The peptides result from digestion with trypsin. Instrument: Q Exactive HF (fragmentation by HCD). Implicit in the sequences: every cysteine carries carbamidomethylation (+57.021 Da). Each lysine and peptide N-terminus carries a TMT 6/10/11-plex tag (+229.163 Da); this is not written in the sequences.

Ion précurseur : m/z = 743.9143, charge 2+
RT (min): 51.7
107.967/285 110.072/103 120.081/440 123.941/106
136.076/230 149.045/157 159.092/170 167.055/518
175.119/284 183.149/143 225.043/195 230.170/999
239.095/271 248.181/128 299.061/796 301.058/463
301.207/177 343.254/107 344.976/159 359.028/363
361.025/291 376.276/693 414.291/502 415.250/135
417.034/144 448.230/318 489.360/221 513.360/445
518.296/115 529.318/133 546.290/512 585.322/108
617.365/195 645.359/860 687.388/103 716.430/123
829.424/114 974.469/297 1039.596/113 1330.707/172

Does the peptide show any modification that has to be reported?
No, there is none to report.

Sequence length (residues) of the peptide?
11 residues.

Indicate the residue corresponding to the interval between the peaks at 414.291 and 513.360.
That is a gap of 99.069, so it matches valine (V) (residue mass 99.068).

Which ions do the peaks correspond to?
y1	175.119
y3	448.230
y8	974.469
b1	301.207
b2	414.291
b3	513.360
b8	1039.596
immonium W	159.092
tag ion	230.170

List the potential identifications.
ALVPNISDWSR
P(correct): 98%

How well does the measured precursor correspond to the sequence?
The theoretical value, m/z 743.9144, yields a relative error of -0.1 ppm.

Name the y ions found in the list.
y1, y3 and y8.